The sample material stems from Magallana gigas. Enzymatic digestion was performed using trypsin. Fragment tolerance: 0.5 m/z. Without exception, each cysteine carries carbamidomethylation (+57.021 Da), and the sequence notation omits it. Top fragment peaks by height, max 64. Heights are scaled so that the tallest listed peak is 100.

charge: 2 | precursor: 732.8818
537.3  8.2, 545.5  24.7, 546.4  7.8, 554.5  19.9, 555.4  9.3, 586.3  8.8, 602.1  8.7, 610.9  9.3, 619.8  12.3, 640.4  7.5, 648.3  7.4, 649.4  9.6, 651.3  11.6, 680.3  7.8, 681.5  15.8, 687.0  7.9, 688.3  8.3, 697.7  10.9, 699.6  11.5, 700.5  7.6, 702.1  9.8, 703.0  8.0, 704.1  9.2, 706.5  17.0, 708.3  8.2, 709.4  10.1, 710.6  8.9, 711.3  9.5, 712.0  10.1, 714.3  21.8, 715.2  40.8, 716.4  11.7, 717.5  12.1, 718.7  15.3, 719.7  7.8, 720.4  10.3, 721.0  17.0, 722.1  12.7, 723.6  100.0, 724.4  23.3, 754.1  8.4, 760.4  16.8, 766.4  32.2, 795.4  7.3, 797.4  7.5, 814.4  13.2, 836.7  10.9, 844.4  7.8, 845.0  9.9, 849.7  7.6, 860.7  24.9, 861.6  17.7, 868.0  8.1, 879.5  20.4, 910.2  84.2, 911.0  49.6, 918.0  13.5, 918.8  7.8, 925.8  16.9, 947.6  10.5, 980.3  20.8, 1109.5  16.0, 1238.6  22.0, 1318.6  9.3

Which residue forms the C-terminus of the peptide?
Lysine, symbol K.

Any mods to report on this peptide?
Nope.

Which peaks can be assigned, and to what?
723.6 [precursor-H2O^2+]; 766.4 [y(7)]; 1238.6 [y(11)]; 980.3 [y(9)]; 879.5 [y(8)]; 1109.5 [y(10)]; 814.4 [b(7)]; 619.8 [y(11)^2+]; 651.3 [y(6)]; 1318.6 [b(12)]; 586.3 [b(5)]; 537.3 [y(5)]; 797.4 [b(7)-NH3]

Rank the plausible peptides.
LIEETLDNGSFVK
ID confidence: 0.99